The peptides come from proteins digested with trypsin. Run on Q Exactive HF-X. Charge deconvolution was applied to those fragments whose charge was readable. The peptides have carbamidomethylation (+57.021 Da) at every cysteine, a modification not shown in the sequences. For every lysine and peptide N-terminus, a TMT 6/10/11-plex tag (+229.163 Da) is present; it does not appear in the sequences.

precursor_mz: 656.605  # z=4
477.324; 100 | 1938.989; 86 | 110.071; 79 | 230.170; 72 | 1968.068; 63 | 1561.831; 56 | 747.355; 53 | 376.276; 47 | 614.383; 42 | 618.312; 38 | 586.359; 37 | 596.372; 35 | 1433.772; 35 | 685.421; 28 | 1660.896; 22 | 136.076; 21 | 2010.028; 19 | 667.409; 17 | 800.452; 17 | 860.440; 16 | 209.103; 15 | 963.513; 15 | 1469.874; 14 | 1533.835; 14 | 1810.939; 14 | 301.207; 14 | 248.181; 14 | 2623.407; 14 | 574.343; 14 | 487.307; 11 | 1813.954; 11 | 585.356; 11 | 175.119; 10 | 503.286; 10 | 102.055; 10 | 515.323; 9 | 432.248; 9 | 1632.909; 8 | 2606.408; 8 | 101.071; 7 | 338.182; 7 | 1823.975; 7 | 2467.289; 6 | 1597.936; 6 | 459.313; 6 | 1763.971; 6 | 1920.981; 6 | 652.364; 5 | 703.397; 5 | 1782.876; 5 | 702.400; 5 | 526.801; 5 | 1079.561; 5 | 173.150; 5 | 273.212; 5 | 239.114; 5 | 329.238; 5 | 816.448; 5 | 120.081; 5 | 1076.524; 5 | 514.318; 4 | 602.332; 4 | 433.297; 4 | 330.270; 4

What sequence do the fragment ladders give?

From precursor m/z 656.605 and charge 4+, the neutral mass comes to 2622.391 Da.

Series: y; read from: C-terminus; start: water plus a proton (19.018):
y1 376.276: +357.258 = K(+229.16)
y2 477.324: +101.048 = T
y3 614.383: +137.059 = H
y4 685.421: +71.038 = A
y5 800.452: +115.031 = D
y6 963.513: +163.061 = Y
y? 1763.971: +800.458 = a gap, left open
Mass difference, last y ion to MH+: 859.43 = a gap, left open

The b-ion series, read from the N-terminus, with a start of 1.007 (one proton):
b1 301.207: +300.200 = A with the terminal +229.16
b2 432.248: +131.041 = M
b3 503.286: +71.038 = A
b4 618.312: +115.026 = D
b5 747.355: +129.043 = E
b6 860.440: +113.085 = L/I
b8 1076.524: +216.084 = possibly D + T, or E + S
b9 1433.772: +357.248 = K(+229.16)
b10 1561.831: +128.059 = Q
b11 1660.896: +99.065 = V
b12 1823.975: +163.079 = Y
b13 1938.989: +115.014 = D
b14 2010.028: +71.039 = A
How far from the last b ion to MH+ minus water? 595.36 = a gap, left open

Result: AMADEL<216.084>KQVYDAHTK, incomplete where a mass is shown. Read L as L or I.

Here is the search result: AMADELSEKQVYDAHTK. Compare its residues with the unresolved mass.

216.084 = SE (calculated 216.075)
Whole peptide: calculated 2622.393 Da, measured 2622.391.

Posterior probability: 0.99
Peak labels:
Q immonium	101.071
E immonium	102.055
H immonium	110.071
Y immonium	136.076
AH internal	209.103
intact tag	230.170
HT internal	239.114
a1	273.212
b1	301.207
y1	376.276
b2	432.248
y2-H2O	459.313
y2	477.324
EK internal	487.307
b3	503.286
SEK internal	574.343
y3-H2O	596.372
y3	614.383
b4	618.312
y4-H2O	667.409
y4	685.421
SEKQ internal	702.400
b5	747.355
y5	800.452
b6	860.440
y6	963.513
b8	1076.524
b9	1433.772
a10	1533.835
b10	1561.831
a11	1632.909
b11	1660.896
y11	1763.971
b12	1823.975
b13-H2O	1920.981
b13	1938.989
b14	2010.028
prec	2623.407